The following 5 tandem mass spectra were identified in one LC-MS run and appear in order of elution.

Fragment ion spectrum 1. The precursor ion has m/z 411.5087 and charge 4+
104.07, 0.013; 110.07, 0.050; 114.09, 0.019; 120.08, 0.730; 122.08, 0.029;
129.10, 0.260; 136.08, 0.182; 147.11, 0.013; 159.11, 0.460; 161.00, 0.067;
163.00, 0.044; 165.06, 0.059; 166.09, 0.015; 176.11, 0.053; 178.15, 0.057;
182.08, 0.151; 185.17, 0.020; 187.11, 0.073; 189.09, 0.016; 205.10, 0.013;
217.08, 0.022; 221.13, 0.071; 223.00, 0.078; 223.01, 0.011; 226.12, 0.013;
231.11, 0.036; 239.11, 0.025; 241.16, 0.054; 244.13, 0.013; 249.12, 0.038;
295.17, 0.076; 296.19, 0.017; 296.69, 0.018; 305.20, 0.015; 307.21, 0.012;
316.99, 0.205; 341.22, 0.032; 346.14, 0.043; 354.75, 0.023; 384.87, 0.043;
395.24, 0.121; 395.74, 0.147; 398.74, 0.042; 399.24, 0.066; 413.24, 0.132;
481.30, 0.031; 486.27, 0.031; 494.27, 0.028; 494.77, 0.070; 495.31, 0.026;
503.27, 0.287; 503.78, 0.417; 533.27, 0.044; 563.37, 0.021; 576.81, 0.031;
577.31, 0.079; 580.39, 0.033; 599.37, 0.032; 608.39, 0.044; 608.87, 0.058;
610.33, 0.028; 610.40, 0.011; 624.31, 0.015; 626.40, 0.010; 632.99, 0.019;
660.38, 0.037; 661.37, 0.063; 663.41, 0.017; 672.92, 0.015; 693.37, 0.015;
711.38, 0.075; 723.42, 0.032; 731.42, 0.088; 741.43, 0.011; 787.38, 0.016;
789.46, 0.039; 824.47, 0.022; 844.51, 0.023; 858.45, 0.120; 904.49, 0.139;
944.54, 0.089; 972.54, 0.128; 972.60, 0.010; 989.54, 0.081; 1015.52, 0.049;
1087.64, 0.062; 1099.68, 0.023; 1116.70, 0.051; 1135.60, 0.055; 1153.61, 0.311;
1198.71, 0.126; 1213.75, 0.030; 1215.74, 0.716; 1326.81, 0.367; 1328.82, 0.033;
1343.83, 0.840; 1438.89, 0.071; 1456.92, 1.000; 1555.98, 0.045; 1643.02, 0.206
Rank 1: SVLKSRKLAYRPPK, probability 99%
Peak assignments: y1-H2O = 129.10, imm(Y) = 136.08, y1 = 147.11, a2 = 159.11, b2 = 187.11, y3 = 341.22, y10-H2O^2 = 599.37, y5 = 660.38, y11-H2O^2 = 663.41, y6 = 731.42, y7 = 844.51, y8 = 972.60, y10-NH3 = 1198.71, y10 = 1215.74, y11-NH3 = 1326.81, y11 = 1343.83, y12 = 1456.92, y13 = 1555.98, precursor = 1643.02

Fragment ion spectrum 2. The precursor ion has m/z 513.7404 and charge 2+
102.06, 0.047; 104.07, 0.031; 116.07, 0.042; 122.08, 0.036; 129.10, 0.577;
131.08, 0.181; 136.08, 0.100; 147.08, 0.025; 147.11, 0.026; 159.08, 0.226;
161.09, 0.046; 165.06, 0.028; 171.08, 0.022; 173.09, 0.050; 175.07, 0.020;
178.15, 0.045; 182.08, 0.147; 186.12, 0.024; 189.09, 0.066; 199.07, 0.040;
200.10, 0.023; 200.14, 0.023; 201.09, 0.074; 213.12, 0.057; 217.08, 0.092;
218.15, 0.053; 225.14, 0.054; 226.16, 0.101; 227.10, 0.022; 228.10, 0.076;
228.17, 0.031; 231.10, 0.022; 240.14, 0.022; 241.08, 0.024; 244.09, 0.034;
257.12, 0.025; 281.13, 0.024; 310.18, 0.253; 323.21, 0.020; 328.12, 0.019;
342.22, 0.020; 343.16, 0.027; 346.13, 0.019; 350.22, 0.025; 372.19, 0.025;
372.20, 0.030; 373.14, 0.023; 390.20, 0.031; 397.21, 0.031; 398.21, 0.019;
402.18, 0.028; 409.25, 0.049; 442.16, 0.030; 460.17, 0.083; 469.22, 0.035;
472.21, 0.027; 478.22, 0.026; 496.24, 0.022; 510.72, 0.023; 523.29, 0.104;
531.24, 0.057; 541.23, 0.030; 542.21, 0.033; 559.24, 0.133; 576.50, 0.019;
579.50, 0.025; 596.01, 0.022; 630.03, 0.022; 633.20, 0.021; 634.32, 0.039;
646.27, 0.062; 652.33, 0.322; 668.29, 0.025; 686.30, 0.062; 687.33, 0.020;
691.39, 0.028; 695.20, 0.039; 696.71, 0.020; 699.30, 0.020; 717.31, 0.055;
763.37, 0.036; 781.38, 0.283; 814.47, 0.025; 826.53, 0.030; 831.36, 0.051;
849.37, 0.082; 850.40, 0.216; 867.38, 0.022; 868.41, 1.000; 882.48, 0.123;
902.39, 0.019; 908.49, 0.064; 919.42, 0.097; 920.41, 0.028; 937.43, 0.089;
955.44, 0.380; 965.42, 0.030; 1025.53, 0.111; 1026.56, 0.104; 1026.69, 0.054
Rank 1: ASSEENVKY, probability 99%
Peak assignments: imm(E) = 102.06, a2 = 131.08, imm(Y) = 136.08, internal SS-CO = 147.08, b2 = 159.08, internal SS = 175.07, y1 = 182.08, internal SE-CO = 189.09, internal SE-H2O = 199.07, internal SE = 217.08, b3-H2O = 228.10, internal VK = 228.17, internal EN = 244.09, y2 = 310.18, internal SEE-H2O = 328.12, internal NVK = 342.22, internal ENV = 343.16, internal SEE = 346.13, internal EEN = 373.14, y3 = 409.25, internal SEEN = 460.17, y8-H2O^2 = 469.22, internal EENV = 472.21, y8^2 = 478.22, y4 = 523.29, y5-H2O = 634.32, y5 = 652.33, b7-H2O = 699.30, b7 = 717.31, y6-H2O = 763.37, y6 = 781.38, y7-H2O = 850.40, y7 = 868.41, y8-H2O = 937.43, y8 = 955.44

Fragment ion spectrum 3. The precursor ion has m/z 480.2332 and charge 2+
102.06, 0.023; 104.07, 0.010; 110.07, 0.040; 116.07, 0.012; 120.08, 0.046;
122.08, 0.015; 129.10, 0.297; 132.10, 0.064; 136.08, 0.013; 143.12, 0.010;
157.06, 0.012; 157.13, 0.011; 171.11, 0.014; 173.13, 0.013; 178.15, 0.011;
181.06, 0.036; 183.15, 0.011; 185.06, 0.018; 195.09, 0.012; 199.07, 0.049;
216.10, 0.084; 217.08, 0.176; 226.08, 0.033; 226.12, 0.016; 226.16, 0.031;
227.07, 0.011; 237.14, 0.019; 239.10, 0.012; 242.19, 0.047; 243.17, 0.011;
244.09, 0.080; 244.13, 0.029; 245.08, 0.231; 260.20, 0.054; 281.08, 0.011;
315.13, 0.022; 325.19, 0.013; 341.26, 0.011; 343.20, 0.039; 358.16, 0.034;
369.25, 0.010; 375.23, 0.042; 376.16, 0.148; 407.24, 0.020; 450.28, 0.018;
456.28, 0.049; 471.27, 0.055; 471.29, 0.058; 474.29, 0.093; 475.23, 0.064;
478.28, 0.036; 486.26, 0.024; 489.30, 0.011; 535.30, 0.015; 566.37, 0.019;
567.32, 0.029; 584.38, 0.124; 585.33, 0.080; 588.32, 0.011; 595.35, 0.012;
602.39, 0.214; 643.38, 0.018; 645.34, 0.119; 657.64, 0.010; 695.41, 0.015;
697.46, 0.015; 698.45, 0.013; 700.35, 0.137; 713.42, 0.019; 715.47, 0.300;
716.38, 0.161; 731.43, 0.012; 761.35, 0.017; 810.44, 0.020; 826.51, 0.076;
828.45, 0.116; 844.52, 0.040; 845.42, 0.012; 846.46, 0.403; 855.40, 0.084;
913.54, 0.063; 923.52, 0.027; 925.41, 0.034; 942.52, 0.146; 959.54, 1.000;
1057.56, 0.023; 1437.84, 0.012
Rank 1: NEAGLVHGY, probability 90%
Peak assignments: imm(E) = 102.06, imm(H) = 110.07, imm(Y) = 136.08, a2 = 216.10, b2-H2O = 226.08, b2-NH3 = 227.07, y2 = 239.10, b2 = 244.09, b3 = 315.13, y3 = 376.16, y4 = 475.23, y5 = 588.32, y6 = 645.34, y7 = 716.38, y8 = 845.42
Looks chimeric with: DELKVDKI, charge 2, m/z 480.27; its peaks: y1 = 132.10, b2 = 245.08, y2 = 260.20, b3 = 358.16, y3 = 375.23, y4 = 474.29, b4 = 486.26, b5 = 585.33, y5 = 602.39, b6 = 700.35, y6 = 715.47, b7 = 828.45, y7 = 844.52

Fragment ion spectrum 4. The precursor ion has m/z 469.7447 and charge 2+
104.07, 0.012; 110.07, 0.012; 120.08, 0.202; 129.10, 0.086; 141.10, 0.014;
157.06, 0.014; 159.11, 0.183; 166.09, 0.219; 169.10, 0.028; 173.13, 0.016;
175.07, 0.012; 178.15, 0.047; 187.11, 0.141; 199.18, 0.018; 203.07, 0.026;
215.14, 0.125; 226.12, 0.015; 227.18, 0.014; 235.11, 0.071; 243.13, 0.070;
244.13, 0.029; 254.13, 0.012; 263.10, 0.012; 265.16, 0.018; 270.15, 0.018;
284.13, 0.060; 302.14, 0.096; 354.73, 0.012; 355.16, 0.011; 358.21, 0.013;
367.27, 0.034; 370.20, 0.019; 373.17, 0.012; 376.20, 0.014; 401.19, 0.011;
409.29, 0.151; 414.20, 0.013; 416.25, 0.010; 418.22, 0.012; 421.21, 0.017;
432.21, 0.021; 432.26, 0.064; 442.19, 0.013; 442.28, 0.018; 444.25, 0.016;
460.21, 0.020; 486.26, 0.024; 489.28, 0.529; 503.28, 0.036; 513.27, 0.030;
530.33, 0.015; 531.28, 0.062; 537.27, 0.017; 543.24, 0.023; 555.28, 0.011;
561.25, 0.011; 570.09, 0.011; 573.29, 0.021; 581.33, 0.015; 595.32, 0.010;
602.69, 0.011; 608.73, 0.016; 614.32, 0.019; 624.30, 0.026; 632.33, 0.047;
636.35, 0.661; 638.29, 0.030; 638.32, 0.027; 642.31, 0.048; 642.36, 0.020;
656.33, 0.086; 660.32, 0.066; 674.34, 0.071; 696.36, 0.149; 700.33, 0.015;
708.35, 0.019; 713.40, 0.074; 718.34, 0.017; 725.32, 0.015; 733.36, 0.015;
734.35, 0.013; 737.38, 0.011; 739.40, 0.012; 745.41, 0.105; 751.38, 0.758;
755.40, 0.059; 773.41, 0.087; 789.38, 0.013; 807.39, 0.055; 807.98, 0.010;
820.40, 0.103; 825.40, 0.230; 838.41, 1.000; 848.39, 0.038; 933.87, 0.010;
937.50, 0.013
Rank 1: IEDKSTVF, probability 99%
Peak assignments: imm(F) = 120.08, y1 = 166.09, a2 = 215.14, b2 = 243.13, y2 = 265.16, internal EDK-H2O = 355.16, internal EDK = 373.17, internal KSTV = 416.25, internal DKST = 432.21, internal EDKS = 460.21, b4 = 486.26, b5-H2O = 555.28, b5 = 573.29, y5 = 581.33, b6-H2O = 656.33, b6 = 674.34, y6 = 696.36, a7 = 745.41, b7-H2O = 755.40, b7 = 773.41, y7-H2O = 807.39, y7 = 825.40

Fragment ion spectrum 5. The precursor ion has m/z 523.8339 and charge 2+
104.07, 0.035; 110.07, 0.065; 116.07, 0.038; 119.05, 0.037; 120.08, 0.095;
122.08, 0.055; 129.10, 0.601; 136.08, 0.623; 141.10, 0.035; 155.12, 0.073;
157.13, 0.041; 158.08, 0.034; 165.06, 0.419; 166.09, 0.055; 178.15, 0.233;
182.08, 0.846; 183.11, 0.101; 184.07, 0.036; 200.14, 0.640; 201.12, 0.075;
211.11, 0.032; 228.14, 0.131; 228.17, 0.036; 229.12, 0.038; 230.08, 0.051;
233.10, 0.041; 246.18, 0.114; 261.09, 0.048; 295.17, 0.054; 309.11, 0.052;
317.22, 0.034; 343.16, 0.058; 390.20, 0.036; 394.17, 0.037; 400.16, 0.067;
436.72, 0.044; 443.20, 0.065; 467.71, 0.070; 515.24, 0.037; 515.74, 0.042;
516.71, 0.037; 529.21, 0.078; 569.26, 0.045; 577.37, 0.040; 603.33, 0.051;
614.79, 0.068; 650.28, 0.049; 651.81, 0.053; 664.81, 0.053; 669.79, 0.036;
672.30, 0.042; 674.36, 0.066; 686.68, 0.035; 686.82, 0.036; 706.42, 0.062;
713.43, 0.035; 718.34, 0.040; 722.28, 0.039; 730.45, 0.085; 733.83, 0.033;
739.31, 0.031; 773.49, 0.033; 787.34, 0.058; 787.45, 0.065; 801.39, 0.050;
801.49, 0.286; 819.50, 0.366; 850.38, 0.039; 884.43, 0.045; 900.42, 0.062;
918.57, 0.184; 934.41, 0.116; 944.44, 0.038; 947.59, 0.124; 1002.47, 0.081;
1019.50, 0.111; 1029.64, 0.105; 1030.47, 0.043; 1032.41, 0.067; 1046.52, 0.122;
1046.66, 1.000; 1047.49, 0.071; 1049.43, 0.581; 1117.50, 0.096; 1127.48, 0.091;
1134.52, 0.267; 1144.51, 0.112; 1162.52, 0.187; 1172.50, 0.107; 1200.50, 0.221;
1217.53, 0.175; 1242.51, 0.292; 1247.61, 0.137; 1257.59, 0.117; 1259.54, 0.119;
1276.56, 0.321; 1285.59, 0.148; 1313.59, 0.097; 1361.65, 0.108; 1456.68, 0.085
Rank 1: KVLEFLAKV, probability 90%
Peak assignments: imm(F) = 120.08, b2 = 228.17, y2 = 246.18, y3 = 317.22, y5 = 577.37, y6 = 706.42, b6-NH3 = 713.43, b6 = 730.45, a7 = 773.49, b7 = 801.49, y7 = 819.50, y8 = 918.57, precursor = 1046.66
Looks chimeric with: NLDFHEKYNDLY, charge 3, m/z 524.24; its peaks: y1 = 182.08, b2 = 228.14, y2 = 295.17, b3 = 343.16, b7 = 884.43, y7 = 944.44, b8 = 1047.49, b10 = 1276.56, y11 = 1456.68

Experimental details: Derived from Homo sapiens. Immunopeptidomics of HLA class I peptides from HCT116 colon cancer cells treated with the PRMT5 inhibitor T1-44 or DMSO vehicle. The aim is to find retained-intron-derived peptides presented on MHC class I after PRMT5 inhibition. HLA class I complexes immunoprecipitated with W6/32 antibody, eluted with acetic acid, peptides separated on ProSwift RP-1S into two pooled fractions (even/odd), label-free, Orbitrap Fusion Lumos. Sample conditions: strain: HCT116; material: colon cancer cells. The experiment did not involve protease digestion of the sample. MS instrument: Orbitrap Fusion Lumos.